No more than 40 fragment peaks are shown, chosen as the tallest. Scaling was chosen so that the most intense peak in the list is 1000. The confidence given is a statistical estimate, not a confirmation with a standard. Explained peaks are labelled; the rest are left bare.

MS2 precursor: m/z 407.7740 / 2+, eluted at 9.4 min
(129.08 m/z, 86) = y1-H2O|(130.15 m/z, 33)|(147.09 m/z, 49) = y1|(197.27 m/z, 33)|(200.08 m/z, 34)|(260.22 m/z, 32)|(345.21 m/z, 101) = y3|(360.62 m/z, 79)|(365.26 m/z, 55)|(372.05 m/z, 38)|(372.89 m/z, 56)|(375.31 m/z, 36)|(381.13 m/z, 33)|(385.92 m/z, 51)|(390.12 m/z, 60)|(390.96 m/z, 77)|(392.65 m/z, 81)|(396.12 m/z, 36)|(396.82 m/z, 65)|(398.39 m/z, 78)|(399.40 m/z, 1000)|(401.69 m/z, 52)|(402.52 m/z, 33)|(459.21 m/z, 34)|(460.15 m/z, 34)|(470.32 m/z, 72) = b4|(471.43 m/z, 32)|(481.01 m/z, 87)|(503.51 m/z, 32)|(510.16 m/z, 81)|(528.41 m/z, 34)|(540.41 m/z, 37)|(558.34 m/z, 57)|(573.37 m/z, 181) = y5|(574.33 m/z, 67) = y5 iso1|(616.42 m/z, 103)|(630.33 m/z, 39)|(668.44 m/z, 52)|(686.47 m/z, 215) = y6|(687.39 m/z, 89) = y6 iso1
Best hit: KIIDVVK
Estimated confidence: confident
Chemical formula: C38H71N9O10; Explained intensity: 25%; Bond coverage: 4 of 6; Protein: Trifunctional enzyme subunit alpha, mitochondrial (HADHA, P40939); Location: 303-309; Measured neutral mass: 813.533 Da; Order not shown by the fragments: I3-D4

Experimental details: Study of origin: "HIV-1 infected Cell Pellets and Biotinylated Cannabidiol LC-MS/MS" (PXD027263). The sample derives from Homo sapiens. Digestion was done with trypsin. Fragment spectra were generated by CID and measured on Orbitrap Fusion. Expect fragment mass errors of up to 0.5 m/z.